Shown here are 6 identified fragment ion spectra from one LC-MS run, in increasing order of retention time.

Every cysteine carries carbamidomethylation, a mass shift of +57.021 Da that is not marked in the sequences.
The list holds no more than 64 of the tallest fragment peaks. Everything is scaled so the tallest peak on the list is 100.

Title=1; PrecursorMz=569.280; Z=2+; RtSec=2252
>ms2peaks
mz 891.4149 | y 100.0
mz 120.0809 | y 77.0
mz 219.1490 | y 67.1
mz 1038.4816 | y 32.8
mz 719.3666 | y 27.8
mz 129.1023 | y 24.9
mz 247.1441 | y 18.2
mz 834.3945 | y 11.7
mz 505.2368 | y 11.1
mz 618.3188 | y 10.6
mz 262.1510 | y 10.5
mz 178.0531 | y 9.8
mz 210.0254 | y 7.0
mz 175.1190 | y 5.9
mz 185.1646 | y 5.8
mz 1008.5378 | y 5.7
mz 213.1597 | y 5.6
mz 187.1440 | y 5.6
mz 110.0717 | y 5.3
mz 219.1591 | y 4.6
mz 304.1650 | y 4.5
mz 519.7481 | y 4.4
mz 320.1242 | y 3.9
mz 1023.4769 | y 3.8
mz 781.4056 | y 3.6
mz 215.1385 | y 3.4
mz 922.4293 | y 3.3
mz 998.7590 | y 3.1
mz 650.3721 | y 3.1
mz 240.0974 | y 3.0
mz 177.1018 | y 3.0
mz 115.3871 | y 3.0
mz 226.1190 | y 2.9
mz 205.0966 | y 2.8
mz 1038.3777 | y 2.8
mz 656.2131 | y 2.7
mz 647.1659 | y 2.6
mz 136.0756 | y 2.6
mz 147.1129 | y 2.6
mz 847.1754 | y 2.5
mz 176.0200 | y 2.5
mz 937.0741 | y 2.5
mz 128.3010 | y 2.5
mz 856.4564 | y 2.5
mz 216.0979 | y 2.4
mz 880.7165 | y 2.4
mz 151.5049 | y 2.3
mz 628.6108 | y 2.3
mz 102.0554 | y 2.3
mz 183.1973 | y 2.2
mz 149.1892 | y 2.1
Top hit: VFGDTLNESR (confident)
Modified residues: none | Molecular formula: C48H76N14O18 | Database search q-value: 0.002
Peak annotations:
- E immonium, 102.06
- F immonium, 120.08
- y1+, 175.12
- internal-FG-CO, 177.10
- internal-TL-CO, 187.14
- internal-FG, 205.10
- internal-TL, 215.14
- a2+, 219.15
- b2+, 247.14
- y2+, 262.15
- b3+, 304.17
- internal-FGD, 320.12
- y4+, 505.24
- y9++, 519.75
- y5+, 618.32
- y6+, 719.37
- y7+, 834.39
- y8+, 891.41
- y9+, 1038.48

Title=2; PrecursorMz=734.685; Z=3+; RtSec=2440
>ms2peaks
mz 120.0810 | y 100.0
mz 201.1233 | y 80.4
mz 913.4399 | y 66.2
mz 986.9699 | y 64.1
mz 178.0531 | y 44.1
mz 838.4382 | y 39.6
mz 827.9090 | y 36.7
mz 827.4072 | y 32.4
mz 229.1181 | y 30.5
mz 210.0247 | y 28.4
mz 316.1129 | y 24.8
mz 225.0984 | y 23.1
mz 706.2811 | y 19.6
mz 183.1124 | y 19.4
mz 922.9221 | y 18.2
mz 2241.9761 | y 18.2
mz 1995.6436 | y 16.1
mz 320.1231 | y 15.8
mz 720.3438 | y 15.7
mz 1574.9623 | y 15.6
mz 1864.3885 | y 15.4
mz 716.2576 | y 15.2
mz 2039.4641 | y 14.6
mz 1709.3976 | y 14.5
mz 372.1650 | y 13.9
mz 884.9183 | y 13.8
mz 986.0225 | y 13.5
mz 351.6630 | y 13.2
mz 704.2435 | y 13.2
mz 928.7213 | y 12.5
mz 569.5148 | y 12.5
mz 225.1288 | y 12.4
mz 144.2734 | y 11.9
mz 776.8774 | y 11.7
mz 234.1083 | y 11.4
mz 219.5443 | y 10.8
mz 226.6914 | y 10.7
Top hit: EVFGDTLNESRDPDRPPEK selected as M+1 (probable)
Modified residues: none | Molecular formula: C93H145N27O35 | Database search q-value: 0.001
Peak annotations:
- F immonium, 120.08
- a2+, 201.12
- b2+, 229.12
- internal-FGD, 320.12
- y12++, 720.34
- y13++, 776.88
- y14++, 827.41
- y14++ isotope, 827.91
- y7+, 838.44
- y15++, 884.92
- y16++, 913.44
- y17++, 986.97

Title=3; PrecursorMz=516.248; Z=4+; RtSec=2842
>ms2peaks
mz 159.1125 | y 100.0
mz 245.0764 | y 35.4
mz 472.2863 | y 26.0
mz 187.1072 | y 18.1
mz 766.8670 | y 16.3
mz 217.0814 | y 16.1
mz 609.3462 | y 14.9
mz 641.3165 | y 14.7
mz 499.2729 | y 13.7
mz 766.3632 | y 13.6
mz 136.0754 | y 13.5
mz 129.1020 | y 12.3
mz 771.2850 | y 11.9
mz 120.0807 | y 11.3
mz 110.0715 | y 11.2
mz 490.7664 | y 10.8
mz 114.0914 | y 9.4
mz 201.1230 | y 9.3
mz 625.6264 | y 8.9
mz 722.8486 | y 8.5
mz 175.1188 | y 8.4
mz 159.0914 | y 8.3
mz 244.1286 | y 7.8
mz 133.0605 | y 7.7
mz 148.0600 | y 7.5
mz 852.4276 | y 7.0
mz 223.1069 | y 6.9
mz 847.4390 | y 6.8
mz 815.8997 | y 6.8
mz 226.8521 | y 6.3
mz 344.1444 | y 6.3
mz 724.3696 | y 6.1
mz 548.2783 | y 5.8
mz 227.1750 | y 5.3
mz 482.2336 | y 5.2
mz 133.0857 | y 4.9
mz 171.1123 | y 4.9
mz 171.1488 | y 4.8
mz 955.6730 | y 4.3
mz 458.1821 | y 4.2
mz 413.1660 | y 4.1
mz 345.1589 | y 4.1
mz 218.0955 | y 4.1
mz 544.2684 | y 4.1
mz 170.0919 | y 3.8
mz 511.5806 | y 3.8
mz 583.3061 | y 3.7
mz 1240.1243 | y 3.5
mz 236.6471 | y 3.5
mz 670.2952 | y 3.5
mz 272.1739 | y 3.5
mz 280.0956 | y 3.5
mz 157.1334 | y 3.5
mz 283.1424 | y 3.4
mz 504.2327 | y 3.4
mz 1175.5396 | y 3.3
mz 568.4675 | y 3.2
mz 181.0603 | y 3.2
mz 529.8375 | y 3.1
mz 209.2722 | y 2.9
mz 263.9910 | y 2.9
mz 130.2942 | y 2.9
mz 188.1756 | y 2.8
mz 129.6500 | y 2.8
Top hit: SVDEVSYWDKQDHPISR selected as M+1 (confident)
Modified residues: none | Molecular formula: C90H133N25O31 | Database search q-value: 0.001
Peak annotations:
- H immonium, 110.07
- Y immonium, 136.08
- W immonium, 159.09
- a2+, 159.11
- y1+, 175.12
- b2+, 187.11
- internal-IS, 201.12
- internal-DE-CO, 217.08
- y4++, 236.65
- internal-DK, 244.13
- internal-DE, 245.08
- internal-VDE, 344.14
- b4-H2O+, 413.17
- y4+, 472.29
- y11+++, 482.23
- y8++, 490.77
- y13+++, 544.27
- y9++, 548.28
- y5+, 609.35
- y15+++, 625.63
- y10++, 641.32
- y11++, 722.85
- y6+, 724.37
- y12++, 766.36
- y12++ isotope, 766.87
- y13++, 815.90
- y7+, 852.43

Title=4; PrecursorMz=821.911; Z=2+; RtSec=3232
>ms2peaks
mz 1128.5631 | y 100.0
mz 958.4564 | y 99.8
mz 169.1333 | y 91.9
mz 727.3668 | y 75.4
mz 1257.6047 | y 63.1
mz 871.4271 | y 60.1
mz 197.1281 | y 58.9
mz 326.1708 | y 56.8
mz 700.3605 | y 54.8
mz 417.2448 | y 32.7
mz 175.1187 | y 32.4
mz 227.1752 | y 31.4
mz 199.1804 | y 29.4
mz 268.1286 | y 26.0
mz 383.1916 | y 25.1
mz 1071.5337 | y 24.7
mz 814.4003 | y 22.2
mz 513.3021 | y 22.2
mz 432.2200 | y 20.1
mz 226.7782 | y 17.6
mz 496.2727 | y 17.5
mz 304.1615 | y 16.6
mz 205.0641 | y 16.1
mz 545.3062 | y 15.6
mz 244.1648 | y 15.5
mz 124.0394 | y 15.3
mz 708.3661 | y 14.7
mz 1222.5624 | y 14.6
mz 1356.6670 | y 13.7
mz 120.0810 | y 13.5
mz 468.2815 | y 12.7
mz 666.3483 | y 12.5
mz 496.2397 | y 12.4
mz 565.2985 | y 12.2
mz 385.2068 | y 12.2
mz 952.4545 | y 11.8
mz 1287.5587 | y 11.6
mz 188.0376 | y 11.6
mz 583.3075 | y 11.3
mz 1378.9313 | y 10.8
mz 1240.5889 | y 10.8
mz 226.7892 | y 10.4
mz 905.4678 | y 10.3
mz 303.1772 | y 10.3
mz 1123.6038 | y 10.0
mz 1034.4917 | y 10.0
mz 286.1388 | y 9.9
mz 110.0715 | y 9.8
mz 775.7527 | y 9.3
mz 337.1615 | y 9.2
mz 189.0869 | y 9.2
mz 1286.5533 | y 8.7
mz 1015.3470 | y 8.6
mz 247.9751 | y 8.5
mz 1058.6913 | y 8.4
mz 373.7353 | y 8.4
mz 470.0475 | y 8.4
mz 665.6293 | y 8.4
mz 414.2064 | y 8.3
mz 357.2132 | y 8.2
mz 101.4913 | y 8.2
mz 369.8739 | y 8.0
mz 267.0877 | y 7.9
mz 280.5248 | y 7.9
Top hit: TSPVEGLSGNPADIER selected as M+1 (confident)
Modified residues: none | Molecular formula: C68H112N20O27 | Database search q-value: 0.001
Peak annotations:
- internal-PV-CO, 169.13
- y1+, 175.12
- b2+, 189.09
- internal-PV, 197.13
- b3-H2O+, 268.13
- b3+, 286.14
- y2+, 304.16
- internal-PVE, 326.17
- a4+, 357.21
- internal-PVEG, 383.19
- b4+, 385.21
- y3+, 417.24
- b5-H2O+, 496.24
- internal-PVEGL, 496.27
- internal-PVEGLS, 583.31
- b7-H2O+, 666.35
- y6+, 700.36
- y14++, 727.37
- y7+, 814.40
- y8+, 871.43
- y9+, 958.46
- y10+, 1071.53
- y11+, 1128.56
- y12-NH3+, 1240.59
- y12+, 1257.60
- y13+, 1356.67

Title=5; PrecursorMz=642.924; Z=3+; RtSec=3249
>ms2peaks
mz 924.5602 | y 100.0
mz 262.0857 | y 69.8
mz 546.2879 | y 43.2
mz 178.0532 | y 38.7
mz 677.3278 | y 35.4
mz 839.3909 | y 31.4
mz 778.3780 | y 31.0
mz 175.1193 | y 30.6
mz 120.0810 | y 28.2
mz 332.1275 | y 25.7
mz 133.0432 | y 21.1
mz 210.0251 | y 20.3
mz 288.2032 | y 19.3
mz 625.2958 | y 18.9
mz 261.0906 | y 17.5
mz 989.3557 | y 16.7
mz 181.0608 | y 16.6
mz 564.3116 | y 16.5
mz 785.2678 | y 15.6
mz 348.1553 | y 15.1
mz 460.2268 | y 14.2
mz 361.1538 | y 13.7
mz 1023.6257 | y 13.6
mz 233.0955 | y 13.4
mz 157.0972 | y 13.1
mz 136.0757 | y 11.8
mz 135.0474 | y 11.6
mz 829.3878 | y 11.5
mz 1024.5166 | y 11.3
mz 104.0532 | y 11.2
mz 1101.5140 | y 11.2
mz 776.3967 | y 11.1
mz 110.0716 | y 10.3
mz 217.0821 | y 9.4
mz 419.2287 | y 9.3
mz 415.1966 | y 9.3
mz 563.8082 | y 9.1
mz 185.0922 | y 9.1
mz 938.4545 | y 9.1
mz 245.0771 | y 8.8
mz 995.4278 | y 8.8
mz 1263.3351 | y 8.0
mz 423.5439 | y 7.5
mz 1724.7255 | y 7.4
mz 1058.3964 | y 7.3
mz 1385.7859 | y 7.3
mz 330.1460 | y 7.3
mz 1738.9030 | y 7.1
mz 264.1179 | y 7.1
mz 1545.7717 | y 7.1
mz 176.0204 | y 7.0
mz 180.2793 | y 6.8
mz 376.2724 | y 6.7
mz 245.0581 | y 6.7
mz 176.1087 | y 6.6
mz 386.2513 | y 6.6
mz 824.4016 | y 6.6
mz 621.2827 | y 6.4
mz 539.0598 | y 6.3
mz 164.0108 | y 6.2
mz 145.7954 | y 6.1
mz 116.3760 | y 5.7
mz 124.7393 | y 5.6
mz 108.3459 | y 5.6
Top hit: N[+0.9840]ESSHGGDFGCTMEELR (confident)
Modified residues: deamidation on N1 | Molecular formula: C76H115N23O32S2 | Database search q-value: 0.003
Peak annotations:
- M immonium, 104.05
- H immonium, 110.07
- F immonium, 120.08
- C(cam) immonium, 133.04
- y1+, 175.12
- a2+, 217.08
- b2+, 245.08
- y2+, 288.20
- y4+, 546.29
- y5+, 677.33
- y6+, 778.38
- b8+, 785.27
- b10+, 989.36
- y8+, 995.43

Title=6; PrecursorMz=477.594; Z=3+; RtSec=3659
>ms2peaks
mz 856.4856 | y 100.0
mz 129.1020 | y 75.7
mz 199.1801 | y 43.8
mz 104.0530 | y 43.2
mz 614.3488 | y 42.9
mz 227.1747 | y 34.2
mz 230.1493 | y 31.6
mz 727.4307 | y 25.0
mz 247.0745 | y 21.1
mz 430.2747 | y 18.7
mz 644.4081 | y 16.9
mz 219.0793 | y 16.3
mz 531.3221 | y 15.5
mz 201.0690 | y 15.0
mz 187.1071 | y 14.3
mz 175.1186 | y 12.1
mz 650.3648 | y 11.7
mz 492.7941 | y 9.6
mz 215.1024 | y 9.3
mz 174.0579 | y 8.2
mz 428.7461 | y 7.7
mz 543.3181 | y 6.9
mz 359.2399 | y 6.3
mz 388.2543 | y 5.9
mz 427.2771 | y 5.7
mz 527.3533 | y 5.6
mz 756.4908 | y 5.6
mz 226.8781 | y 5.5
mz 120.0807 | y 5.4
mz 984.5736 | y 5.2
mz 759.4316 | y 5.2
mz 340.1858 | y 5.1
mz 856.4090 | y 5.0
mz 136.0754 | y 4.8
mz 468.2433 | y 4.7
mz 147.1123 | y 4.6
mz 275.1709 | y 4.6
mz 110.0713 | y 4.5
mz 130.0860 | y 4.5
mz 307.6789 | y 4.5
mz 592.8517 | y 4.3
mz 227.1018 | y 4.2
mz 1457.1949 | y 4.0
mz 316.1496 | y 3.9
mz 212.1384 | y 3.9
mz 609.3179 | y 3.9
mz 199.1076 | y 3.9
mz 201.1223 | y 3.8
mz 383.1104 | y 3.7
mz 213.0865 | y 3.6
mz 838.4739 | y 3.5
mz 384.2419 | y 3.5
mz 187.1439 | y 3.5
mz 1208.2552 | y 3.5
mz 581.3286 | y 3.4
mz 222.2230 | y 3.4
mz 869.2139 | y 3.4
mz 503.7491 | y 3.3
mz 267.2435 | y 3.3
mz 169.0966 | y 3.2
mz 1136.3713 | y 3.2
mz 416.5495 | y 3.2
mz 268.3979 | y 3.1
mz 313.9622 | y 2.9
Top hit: MDVTKPDLTAALR (confident)
Modified residues: none | Molecular formula: C61H107N17O20S | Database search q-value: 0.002
Peak annotations:
- M immonium, 104.05
- y1+, 175.12
- internal-DV-CO, 187.11
- internal-VT, 201.12
- internal-TK-H2O, 212.14
- internal-PD, 213.09
- internal-DV, 215.10
- a2+, 219.08
- internal-TK, 230.15
- b2+, 247.07
- internal-DVT, 316.15
- y3+, 359.24
- y8++, 428.75
- y4+, 430.27
- y9++, 492.79
- y5+, 531.32
- y10++, 543.32
- y11++, 592.85
- y6+, 644.41
- y12++, 650.36
- y7+, 759.43
- y8-H2O+, 838.47
- y8+, 856.49
- y9+, 984.57

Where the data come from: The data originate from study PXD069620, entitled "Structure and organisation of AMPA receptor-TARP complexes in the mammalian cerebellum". Sampled organism(s): Sus scrofa domesticus. Native AMPA receptor complexes were purified from pig cerebellar synaptosomes with a GluA4-selective nanobody and analysed by label-free semi-quantitative proteomics to define core subunit and auxiliary subunit (TARP) composition. Triplicate purifications compared digitonin solubilisation, solubilisation with LMNG, and digitonin solubilisation after immunodepletion of GluA2. Recorded for this sample: material: cerebellar synaptosome AMPA receptor complexes; treatment: GluA4 nanobody (Nb74) pull-down. Proteins were proteolysed with trypsin. Instrument used: Q Exactive Plus. Fragmentation used: HCD.